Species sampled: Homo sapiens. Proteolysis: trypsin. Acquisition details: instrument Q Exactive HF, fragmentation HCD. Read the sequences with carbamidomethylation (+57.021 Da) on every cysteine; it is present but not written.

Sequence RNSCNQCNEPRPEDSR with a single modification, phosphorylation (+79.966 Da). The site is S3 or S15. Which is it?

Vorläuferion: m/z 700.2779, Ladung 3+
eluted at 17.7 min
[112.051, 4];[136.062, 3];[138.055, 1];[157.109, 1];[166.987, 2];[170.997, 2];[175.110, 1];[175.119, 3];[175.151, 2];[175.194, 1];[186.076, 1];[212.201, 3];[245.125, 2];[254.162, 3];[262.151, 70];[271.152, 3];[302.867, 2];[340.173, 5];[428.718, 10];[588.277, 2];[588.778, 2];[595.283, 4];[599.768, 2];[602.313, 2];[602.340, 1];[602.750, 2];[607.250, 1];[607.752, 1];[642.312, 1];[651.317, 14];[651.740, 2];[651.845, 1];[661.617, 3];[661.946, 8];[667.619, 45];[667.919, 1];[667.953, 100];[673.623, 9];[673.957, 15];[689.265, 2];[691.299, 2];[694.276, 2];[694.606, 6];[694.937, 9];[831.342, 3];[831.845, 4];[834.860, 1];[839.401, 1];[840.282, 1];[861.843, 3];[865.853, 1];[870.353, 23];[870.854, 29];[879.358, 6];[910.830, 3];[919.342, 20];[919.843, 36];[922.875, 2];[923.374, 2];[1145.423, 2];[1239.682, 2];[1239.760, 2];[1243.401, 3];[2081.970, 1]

y2 at 262.151, y7(2+) at 428.718 and b14(2+) at 919.342 can be explained by S3 but not by S15. S3 carries the modification: RNS[Phospho]CNQCNEPRPEDSR.

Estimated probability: 99%
Annotated peaks: y1 (175.119), y2 (262.151), y7(2+) (428.718), y13(2+) (831.342), b2 (271.152), b6 (840.282), b9 (1243.401), b14(2+) (919.342), y1-18 (157.109), y2-17 (245.125), y7-17 (839.401), y14-98(2+) (865.853), y15-98(2+) (922.875), b3-98 (340.173), b9-98 (1145.423), b14-98(2+) (870.353), b14-17(2+) (910.830), prec-98(3+) (667.619), prec-18(3+) (694.276), prec-17(3+) (694.606), int. PR (254.162), int. PRPED (595.283), prec-98(3+)+i (667.953), prec-17(3+)+i (694.937), y13(2+)+i (831.845), b14-98(2+)+i (870.854), b14(2+)+i (919.843), y15-98(2+)+i (923.374)